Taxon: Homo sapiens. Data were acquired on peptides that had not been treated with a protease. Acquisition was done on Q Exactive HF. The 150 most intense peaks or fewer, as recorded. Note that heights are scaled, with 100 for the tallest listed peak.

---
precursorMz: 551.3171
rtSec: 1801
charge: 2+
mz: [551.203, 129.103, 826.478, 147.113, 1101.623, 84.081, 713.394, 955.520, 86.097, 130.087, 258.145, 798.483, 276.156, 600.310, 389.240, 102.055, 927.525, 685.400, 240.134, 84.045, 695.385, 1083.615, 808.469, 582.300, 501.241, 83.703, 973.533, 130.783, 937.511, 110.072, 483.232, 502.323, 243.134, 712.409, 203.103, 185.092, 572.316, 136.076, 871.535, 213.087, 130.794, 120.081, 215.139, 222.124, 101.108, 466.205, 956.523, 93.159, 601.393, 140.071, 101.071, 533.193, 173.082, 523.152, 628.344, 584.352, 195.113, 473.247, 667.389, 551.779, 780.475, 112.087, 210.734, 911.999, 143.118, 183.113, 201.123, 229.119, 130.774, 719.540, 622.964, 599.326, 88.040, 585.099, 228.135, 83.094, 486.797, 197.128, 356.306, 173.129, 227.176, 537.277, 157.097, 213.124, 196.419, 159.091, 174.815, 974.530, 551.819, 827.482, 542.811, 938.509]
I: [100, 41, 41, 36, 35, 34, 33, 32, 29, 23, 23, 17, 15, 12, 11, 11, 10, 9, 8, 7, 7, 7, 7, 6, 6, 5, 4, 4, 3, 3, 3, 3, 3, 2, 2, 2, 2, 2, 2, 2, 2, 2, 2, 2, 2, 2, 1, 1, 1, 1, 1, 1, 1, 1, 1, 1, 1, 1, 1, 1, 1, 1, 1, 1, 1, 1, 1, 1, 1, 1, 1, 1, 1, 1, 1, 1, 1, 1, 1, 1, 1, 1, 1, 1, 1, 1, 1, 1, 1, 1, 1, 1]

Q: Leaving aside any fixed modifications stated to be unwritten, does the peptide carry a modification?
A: The answer is no.

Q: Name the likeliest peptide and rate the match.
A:
#1 ETNRVILEK: 99%

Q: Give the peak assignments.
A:
y1 +K	147.113
y2 +E	276.156
y3 +L	389.240
y4 +I	502.323
y5 +V	601.393
y7 +NR	871.535
y8++ +T	486.797
b4	501.241
b5 +V	600.310
b6 +I	713.394
b7 +L	826.478
b8 +E	955.520
y1-H2O	129.103
y1-NH3	130.087
y2-H2O	258.145
b2-H2O	213.087
b4-H2O	483.232
b5-H2O	582.300
b6-H2O	695.385
b7-H2O	808.469
b8-H2O	937.511
a1	102.055
a2	203.103
a4	473.247
a5	572.316
a6	685.400
a7	798.483
a8	927.525
parent	1101.623
internal LE-CO	215.139
internal IL	227.176
internal LE	243.134
imm. E-H2O	84.045
imm. K-NH3	84.081
imm. L/I	86.097
imm. K	101.108
imm. R-NH3	112.087
b7 iso1	827.482
b8-H2O iso1	938.509
b8 iso1	956.523